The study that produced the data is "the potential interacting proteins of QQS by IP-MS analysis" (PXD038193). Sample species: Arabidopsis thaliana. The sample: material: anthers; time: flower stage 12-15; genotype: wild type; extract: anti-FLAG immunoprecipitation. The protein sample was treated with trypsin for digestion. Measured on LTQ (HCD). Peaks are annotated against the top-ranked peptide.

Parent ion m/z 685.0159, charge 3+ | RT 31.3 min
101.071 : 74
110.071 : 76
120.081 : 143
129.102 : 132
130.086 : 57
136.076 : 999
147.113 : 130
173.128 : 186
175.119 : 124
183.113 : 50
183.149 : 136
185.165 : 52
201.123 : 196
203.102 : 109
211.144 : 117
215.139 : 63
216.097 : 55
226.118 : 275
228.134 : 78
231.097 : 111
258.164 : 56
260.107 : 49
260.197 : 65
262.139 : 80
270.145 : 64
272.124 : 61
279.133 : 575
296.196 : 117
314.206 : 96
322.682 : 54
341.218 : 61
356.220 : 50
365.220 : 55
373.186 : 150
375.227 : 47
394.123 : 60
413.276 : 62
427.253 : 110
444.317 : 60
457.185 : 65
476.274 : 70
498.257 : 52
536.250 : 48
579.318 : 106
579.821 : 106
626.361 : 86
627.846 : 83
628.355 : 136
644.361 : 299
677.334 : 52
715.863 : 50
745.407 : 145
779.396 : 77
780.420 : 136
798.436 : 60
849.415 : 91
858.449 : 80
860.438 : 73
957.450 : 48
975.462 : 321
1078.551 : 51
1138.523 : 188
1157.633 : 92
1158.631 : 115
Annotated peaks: 101.07 is Imm-Q, 129.10 is y1-H2O, 130.09 is y1-NH3, 136.08 is Imm-Y, 147.11 is y1, 173.13 is a2, 183.11 is b2-H2O, 201.12 is b2, 215.14 is int TI, 216.10 is int QS, 228.13 is int VQ, 262.14 is y2, 270.15 is int TPA, 296.20 is b3-H2O, 314.21 is b3, 322.68 is y6^2, 341.22 is int IVQ, 375.23 is y3, 394.12 is int YN(deam)D, 413.28 is b4, 476.27 is y4, 498.26 is int PATID, 644.36 is y6, 745.41 is y7, 798.44 is b8-H2O, 860.44 is y8, 957.45 is y9-H2O, 975.46 is y9, 1138.52 is y10
Top hit: VTIVQSSTVYN(deam)DTPATIDK - low; alternatively VTIVQSSTVYN(deam)DTPATLDK - low
Precursor neutral mass: 2052.026 Da